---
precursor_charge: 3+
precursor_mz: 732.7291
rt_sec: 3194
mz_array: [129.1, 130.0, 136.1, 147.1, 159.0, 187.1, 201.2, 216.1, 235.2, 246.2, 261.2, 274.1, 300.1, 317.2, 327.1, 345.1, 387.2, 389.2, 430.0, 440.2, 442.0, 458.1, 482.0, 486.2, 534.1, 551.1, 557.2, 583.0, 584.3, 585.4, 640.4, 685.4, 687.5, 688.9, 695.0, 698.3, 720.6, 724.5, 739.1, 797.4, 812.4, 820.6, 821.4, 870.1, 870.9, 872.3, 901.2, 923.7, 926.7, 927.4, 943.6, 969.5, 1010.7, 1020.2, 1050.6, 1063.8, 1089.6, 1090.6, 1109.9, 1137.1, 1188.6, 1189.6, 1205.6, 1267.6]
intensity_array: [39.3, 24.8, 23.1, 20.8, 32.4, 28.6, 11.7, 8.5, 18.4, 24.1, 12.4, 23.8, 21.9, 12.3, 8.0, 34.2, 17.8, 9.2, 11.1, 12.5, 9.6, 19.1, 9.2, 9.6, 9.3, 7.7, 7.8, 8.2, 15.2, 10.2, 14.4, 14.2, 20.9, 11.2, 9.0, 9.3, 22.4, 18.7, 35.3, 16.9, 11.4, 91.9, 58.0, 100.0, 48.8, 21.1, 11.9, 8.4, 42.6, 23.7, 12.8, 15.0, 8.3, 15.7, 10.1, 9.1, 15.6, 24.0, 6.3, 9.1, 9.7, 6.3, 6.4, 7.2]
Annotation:
ion	m/z
y(15)++	870.1
y(14)++	820.6
y(16)++	926.7
y(1)-H2O	129.1
y(13)++	739.1
b(4)	345.1
b(2)	159.0
y(2)	246.2
imm(Y)	136.1
y(12)++	687.5
y(1)	147.1
b(5)	458.1
y(9)	1089.6
y(5)	584.3
y(6)	685.4
y(10)	1188.6
b(3)	216.1
y(18)-H2O++	1010.7
b(4)-H2O	327.1
b(6)	557.2
y(10) isotope	1189.6
Putative IDs:
1. ASGEIVYCGQVFEKTPLKVK (99%)
Modified residues: none | Elemental formula: C100H162N24O29S | Theoretical neutral mass: 2195.1660 Da | Intensity explained: 46% | Bond coverage: 13 of 19 | Precursor neutral mass: 2195.165 Da

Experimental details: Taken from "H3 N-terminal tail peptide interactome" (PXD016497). Species of origin: Xenopus laevis. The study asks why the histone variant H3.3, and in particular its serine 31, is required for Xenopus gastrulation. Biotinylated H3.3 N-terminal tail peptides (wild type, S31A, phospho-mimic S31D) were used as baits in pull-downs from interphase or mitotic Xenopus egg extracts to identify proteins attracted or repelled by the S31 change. Experimental condition: material: egg extract; extract: biotinylated H3.3 N-terminal tail peptide pull-down, streptavidin beads. The proteins underwent trypsin digestion. These are HCD spectra acquired on Orbitrap Fusion. Low-resolution MS/MS; allow 0.5 m/z on fragment masses.